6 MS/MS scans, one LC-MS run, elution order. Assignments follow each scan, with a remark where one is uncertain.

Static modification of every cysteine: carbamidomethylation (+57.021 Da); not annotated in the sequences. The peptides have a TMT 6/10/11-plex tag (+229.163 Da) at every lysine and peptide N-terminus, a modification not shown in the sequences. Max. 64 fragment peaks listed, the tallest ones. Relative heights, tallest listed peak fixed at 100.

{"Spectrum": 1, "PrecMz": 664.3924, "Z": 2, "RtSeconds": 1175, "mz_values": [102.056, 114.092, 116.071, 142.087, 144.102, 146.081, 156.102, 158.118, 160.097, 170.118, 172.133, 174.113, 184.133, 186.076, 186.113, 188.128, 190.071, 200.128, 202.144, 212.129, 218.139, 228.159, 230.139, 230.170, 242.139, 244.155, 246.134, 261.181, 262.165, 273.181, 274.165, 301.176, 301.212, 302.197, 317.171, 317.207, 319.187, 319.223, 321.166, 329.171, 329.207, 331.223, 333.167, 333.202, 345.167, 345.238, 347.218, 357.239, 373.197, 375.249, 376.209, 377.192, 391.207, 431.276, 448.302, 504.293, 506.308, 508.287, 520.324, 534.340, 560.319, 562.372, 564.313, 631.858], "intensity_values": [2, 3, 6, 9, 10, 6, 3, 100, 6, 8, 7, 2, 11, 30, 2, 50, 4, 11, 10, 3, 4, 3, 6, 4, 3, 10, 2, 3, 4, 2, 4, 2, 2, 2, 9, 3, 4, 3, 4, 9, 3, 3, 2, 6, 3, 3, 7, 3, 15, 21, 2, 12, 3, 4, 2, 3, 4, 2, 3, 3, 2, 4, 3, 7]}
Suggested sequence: no peptide assigned

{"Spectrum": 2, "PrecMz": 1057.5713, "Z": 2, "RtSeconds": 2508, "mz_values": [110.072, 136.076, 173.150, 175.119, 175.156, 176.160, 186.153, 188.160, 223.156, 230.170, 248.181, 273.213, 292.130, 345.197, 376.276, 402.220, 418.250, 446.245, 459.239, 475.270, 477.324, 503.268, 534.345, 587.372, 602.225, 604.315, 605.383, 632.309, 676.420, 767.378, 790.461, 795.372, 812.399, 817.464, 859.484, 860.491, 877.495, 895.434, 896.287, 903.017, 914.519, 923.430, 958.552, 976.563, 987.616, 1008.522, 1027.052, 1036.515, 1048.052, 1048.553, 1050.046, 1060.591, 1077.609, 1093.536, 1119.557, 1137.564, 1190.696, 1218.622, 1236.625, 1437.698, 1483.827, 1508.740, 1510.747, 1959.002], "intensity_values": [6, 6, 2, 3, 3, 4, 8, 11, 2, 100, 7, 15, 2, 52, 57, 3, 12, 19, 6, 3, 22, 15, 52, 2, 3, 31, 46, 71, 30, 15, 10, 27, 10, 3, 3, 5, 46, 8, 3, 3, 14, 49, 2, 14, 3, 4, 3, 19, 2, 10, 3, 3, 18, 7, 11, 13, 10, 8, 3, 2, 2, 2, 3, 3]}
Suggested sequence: no confident match

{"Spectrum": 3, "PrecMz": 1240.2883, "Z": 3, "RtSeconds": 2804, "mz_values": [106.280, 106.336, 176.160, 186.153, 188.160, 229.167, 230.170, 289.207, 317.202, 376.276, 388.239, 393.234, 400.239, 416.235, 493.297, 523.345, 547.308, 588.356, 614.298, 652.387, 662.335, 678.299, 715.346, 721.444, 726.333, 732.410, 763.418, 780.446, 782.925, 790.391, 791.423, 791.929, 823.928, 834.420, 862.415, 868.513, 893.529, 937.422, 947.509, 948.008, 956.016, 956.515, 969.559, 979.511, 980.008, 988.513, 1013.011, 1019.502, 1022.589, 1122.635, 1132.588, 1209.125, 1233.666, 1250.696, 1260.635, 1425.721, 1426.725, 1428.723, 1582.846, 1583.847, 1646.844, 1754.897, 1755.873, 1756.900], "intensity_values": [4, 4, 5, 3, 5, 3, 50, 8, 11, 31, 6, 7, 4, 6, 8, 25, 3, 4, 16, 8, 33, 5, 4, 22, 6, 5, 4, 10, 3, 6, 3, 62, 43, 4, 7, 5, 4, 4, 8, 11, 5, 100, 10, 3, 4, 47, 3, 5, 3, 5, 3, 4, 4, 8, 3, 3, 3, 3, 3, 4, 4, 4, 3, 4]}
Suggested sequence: unknown

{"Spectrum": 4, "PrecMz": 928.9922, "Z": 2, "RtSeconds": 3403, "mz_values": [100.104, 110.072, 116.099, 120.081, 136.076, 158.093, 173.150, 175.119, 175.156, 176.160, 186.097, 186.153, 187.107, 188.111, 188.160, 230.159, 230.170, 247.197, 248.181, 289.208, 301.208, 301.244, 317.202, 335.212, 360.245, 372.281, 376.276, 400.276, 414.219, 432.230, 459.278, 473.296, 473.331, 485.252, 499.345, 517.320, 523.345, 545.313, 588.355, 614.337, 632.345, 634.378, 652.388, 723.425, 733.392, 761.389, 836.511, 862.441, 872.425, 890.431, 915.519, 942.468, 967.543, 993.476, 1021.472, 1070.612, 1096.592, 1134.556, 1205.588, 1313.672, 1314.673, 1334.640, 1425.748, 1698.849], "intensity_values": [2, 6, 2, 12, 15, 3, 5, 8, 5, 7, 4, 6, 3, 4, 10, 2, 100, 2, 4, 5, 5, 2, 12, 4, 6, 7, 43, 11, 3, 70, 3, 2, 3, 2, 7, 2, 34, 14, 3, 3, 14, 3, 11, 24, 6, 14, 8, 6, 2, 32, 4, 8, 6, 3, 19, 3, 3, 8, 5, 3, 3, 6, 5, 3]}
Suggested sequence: SDLDTLLSM(ox)EMK
Certainty: 30%
Runners-up: SDLDTLLSMEM(ox)K 10%
Localization is not certain.
Fragment matches, assuming the first: 230.170 intact tag; 432.230 b_2; 376.276 y_1; 545.313 b_3; 761.389 b_5; 317.202 b_1; 733.392 a_5; 289.208 a_1; 1425.748 y_10; 414.219 b_2-H2O; 1096.592 y_7; 517.320 a_3

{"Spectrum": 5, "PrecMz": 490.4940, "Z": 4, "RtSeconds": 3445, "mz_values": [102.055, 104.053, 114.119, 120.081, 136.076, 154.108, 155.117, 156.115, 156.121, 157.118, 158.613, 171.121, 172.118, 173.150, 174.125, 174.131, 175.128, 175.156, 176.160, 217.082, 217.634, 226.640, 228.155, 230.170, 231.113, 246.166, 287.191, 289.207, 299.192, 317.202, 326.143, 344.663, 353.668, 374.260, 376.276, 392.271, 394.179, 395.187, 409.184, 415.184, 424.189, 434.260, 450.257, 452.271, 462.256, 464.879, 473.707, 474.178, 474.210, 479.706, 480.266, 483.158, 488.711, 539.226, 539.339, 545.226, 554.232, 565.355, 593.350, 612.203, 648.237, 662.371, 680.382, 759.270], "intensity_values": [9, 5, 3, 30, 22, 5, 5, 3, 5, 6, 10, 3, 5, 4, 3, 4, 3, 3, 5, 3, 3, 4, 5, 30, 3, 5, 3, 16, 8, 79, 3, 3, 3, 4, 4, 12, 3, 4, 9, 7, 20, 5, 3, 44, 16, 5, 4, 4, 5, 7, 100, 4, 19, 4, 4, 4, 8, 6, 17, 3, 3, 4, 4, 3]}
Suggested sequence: unassigned

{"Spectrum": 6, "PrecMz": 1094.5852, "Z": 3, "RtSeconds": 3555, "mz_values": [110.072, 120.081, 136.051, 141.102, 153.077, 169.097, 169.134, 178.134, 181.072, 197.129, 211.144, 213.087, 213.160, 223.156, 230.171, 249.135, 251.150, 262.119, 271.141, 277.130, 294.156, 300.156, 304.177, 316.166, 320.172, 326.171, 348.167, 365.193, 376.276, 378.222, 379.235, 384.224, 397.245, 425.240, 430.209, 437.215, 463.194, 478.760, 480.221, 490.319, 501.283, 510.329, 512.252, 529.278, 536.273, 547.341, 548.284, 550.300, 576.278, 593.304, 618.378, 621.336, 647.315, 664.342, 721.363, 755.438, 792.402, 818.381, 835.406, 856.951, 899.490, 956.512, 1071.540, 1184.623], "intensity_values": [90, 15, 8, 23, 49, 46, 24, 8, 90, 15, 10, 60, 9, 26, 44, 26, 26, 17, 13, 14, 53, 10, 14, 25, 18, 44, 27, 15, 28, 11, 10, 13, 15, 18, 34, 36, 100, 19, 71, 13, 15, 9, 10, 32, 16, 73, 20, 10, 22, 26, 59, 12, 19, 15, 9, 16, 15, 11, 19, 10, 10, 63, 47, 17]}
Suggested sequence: unknown

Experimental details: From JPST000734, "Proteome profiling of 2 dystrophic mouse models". The material is from Mus musculus. Recorded for this sample: strain: C57BL/6 background; material: tibialis anterior muscle; health: mixed: healthy and Duchenne muscular dystrophy models; time: 16 weeks of age; multiplexed genotypes: wild type, mdx, mdx52 (3 mice each); fraction: IEF fraction 37. The protease used was trypsin. Setup: Q Exactive, HCD.